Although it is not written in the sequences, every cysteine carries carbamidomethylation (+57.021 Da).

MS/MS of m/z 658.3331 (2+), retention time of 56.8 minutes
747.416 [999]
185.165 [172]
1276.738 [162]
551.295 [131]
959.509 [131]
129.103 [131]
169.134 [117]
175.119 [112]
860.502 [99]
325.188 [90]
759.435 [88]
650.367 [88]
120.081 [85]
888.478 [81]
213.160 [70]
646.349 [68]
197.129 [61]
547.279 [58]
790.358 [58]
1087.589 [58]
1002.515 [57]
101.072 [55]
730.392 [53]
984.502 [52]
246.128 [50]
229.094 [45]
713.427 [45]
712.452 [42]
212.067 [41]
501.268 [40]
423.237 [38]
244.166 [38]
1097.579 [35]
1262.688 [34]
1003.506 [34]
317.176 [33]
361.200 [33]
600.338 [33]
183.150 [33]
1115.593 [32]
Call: NNQAEIVWWR
Assignment confidence: 99%
Alternatives: none close
Modified residues: none
Calculated monoisotopic mass: 1314.6469 Da
Matched intensity: 19%
Backbone bonds with an ion: 8 of 9
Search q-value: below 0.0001
Measured neutral mass: 1314.652 Da
Stretches of unproven order: none
Marked peaks:
747.416 [999] = unknown
185.165 [172] = unknown
1276.738 [162] = unknown
551.295 [131] = unknown
959.509 [131] = y7
129.103 [131] = unknown
169.134 [117] = unknown
175.119 [112] = y1
860.502 [99] = unknown
325.188 [90] = unknown
759.435 [88] = y5
650.367 [88] = unknown
120.081 [85] = unknown
888.478 [81] = y6
213.160 [70] = unknown
646.349 [68] = y4
197.129 [61] = unknown
547.279 [58] = y3
790.358 [58] = unknown
1087.589 [58] = unknown
1002.515 [57] = unknown
101.072 [55] = Imm-Q
730.392 [53] = unknown
984.502 [52] = unknown
246.128 [50] = unknown
229.094 [45] = b2
713.427 [45] = unknown
712.452 [42] = unknown
212.067 [41] = b2-17
501.268 [40] = unknown
423.237 [38] = unknown
244.166 [38] = unknown
1097.579 [35] = unknown
1262.688 [34] = unknown
1003.506 [34] = unknown
317.176 [33] = unknown
361.200 [33] = y2
600.338 [33] = unknown
183.150 [33] = unknown
1115.593 [32] = unknown
Probable co-eluting peptide: IVSGDKISDSIIPVQFTR, 3+, precursor 659.04. Ions: b2 213.160, y3 423.237, y4 551.295, b6 600.338, y5 650.367, b7 713.427, y6 747.416, y7 860.502, b10 1002.515, b11 1115.593, y11 1262.688

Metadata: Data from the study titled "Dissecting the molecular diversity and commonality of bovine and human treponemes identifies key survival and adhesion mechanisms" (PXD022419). Experimental condition: material: cell pellet. Digestion: trypsin. Acquired on Q Exactive.